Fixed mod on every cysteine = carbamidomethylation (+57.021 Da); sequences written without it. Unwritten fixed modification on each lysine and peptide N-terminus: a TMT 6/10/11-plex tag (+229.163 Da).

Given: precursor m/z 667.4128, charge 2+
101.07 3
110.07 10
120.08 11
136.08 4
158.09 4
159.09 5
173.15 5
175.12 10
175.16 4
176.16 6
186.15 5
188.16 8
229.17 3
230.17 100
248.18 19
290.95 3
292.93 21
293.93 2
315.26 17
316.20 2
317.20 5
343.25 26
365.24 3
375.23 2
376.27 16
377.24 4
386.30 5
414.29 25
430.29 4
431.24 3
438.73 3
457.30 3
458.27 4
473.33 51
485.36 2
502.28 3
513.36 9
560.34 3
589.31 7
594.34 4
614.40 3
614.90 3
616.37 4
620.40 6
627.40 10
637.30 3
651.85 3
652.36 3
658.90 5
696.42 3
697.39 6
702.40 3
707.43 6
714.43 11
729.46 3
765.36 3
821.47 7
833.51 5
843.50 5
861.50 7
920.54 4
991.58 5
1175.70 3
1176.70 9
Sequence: LAVNSFPK [0.99]
Modifications: only the fixed ones
Molecular formula: C57[13C]8H106N12[15N]2O15
Calculated mass: 1332.8171 Da
Share of listed intensity explained: 62%
Cleavages seen: 7 of 7
Source protein: WW domain-containing adapter protein with coiled-coil (Wac, Q924H7)
Species: Mus musculus
Fragment annotation:
Imm-F	120.08
cleaved tag	230.17
a1	315.26
b1	343.25
y1	376.27
a2	386.30
b2	414.29
y2	473.33
a3	485.36
b3	513.36
y3	620.40
b4	627.40
precursor-NH3²⁺	658.90
b5-H2O	696.42
y4	707.43
b5	714.43
y5	821.47
a6	833.51
b6-H2O	843.50
b6	861.50
y6	920.54
y7	991.58

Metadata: The sample comes from Mus musculus. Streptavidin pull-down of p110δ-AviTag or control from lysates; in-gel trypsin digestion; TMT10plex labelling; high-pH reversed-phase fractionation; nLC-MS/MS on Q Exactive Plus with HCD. The sample: material: CD4+ T cell blasts; extract: streptavidin affinity purification; mixed: p110δ-AviTag vs control pull-down, unstimulated vs TCR-stimulated. Digestion of the proteins employed trypsin. Acquired on Q Exactive Plus with HCD.